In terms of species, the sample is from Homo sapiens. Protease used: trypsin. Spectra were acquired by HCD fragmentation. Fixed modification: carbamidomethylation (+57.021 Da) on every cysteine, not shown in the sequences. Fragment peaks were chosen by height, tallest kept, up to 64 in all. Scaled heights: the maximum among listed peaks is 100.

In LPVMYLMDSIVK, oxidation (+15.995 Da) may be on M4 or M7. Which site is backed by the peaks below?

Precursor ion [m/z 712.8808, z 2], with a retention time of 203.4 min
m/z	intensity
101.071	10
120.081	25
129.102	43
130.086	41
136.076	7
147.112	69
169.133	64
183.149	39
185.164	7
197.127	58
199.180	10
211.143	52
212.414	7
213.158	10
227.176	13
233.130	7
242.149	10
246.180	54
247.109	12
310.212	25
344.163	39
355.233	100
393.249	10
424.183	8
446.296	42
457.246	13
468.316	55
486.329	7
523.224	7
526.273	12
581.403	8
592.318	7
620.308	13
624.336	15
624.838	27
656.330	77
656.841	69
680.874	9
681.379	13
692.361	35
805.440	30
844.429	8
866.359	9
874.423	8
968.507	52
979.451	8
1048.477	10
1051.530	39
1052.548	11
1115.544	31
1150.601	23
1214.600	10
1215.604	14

The peptide is LPVM[Oxidation]YLMDSIVK, with the modification on M4. There is a fit between y6+ at 692.361, y7+ at 805.440 and y8+ at 968.507 and M4, and none between y6+ at 692.361, y7+ at 805.440 and y8+ at 968.507 and M7.

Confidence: 0.99
Annotation: {"y1+": 147.11, "y2+": 246.18, "y4+": 446.30, "y6+": 692.36, "y7+": 805.44, "y8+": 968.51, "y9+": 1115.54, "y10+": 1214.60, "y11++": 656.33, "b2+": 211.14, "b3+": 310.21, "b4+": 457.25, "b5+": 620.31, "b8+": 979.45, "y1-H2O+": 129.10, "y1-NH3+": 130.09, "y11-CH4SO++": 624.34, "b4-CH4SO+": 393.25, "b9-H2O+": 1048.48, "a2+": 183.15, "a5+": 592.32, "precursor-CH4SO++": 680.87, "int. PV-CO": 169.13, "int. IV-CO": 185.16, "int. PV": 197.13, "int. IV": 213.16, "int. VM[Oxidation]": 247.11, "int. PVM[Oxidation]": 344.16, "Imm-Y": 136.08, "precursor-CH4SO++ isotope": 681.38, "y10+ isotope": 1215.60}